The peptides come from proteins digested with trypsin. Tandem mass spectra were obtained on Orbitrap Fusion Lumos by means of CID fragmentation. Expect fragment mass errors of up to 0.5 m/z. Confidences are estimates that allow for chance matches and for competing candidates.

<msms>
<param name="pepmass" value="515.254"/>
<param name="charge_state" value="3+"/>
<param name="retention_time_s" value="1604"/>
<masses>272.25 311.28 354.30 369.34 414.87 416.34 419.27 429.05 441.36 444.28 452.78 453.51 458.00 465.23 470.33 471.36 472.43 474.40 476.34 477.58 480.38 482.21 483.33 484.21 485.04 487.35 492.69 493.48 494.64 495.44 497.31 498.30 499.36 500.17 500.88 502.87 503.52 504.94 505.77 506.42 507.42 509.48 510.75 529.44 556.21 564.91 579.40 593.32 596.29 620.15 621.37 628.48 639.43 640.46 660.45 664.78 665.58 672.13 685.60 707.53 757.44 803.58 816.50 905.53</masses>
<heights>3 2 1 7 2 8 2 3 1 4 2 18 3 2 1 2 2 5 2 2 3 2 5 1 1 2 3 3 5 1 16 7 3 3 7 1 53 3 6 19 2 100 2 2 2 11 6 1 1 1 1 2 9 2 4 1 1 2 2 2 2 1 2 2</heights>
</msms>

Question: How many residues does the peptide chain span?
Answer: Length: 14 residues.

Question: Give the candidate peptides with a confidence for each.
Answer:
#1 HSEPSTPTQYGALR (confidence 99%)

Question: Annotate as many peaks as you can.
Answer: 416.34 is y4, 453.51 is y8^2, 483.33 is b9^2, 503.52 is y9^2, 509.48 is precursor-18^3, 564.91 is b10^2, 579.40 is y5, 639.43 is b6, 640.46 is b6+i, 660.45 is y12^2, 685.60 is b13^2

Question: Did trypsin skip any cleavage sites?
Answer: No missed cleavages.